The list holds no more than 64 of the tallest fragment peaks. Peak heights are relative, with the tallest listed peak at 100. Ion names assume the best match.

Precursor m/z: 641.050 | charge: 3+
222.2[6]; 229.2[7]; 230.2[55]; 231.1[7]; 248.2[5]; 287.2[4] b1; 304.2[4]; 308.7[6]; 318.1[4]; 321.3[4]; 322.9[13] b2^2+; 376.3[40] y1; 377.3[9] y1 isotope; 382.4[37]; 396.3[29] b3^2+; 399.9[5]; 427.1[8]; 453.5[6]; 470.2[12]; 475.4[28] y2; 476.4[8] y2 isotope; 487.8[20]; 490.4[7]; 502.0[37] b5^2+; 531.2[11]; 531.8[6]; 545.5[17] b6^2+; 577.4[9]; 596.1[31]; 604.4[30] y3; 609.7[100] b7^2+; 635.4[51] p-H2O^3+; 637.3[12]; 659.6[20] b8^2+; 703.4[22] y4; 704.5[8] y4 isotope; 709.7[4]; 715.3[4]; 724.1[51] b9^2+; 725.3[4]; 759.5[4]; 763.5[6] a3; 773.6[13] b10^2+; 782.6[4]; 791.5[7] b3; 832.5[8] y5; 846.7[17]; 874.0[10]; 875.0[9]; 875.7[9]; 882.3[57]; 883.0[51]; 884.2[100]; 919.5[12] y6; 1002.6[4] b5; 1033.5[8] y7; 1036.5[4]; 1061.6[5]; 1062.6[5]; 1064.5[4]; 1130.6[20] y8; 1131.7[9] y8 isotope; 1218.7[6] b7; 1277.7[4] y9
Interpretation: [+229.1629]-GK[+229.1629]FPNSEVEVK[+229.1629]
Conf.: confident, 99%
Formula: C79[13C]12H148N17[15N]3O24
Monoisotopic mass: 1920.1289 Da
Protein's organism: Mus musculus
Precursor neutral mass: 1920.128 Da

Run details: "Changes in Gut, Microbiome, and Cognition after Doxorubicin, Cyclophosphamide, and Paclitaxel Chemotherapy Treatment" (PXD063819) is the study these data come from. The sample was taken from Mus musculus. Digestion enzyme: trypsin. Analysis was carried out on Orbitrap Eclipse. Fragment tolerance: 0.5 m/z.